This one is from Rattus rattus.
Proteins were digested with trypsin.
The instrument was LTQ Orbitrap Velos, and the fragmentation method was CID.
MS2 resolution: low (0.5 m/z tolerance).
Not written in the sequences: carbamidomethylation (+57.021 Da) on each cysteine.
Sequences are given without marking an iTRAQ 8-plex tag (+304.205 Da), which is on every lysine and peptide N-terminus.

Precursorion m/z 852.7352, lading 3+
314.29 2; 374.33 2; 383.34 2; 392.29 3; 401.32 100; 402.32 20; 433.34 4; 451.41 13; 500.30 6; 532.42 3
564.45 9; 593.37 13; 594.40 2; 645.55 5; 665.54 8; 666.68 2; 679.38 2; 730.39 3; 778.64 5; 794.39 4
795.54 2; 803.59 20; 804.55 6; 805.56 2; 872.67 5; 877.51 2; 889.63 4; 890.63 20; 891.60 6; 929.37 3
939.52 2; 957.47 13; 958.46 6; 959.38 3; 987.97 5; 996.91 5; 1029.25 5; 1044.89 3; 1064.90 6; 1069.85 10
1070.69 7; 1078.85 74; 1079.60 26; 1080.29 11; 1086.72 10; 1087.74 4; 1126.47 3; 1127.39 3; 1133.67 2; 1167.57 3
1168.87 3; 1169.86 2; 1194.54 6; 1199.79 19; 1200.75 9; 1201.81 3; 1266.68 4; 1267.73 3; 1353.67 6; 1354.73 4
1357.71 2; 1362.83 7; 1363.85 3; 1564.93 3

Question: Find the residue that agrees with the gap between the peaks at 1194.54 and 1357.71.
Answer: The gap is 163.17, which matches tyrosine (Y), residue mass 163.06.

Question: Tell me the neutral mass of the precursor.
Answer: Mass (neutral) 2555.184 Da, computed as (m/z − 1.00728) × 3.

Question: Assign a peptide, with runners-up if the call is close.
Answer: SGGSPLSPVIYDSDM(ox)DDVPER
Confidence: 0.90

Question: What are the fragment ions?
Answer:
* 383.34 = y3-18
* 392.29 = b1
* 401.32 = y3
* 402.32 = y3 iso1
* 500.30 = y4
* 593.37 = b4
* 594.40 = b4 iso1
* 679.38 = y11^2
* 730.39 = y6
* 803.59 = b6
* 804.55 = b6 iso1
* 890.63 = b7
* 891.60 = b7 iso1
* 1029.25 = b17^2
* 1069.85 = b18-18^2
* 1078.85 = b18^2
* 1086.72 = b9
* 1087.74 = b9 iso1
* 1194.54 = y10
* 1199.79 = b10
* 1200.75 = b10 iso1
* 1357.71 = y11
* 1362.83 = b11
* 1363.85 = b11 iso1
* 1564.93 = b13

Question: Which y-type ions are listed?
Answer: y3, y4, y6, y10 and y11.

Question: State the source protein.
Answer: Seizure 6-like protein 2 (Sez6l2, A6I9J3, Rattus norvegicus), residues 408 to 428.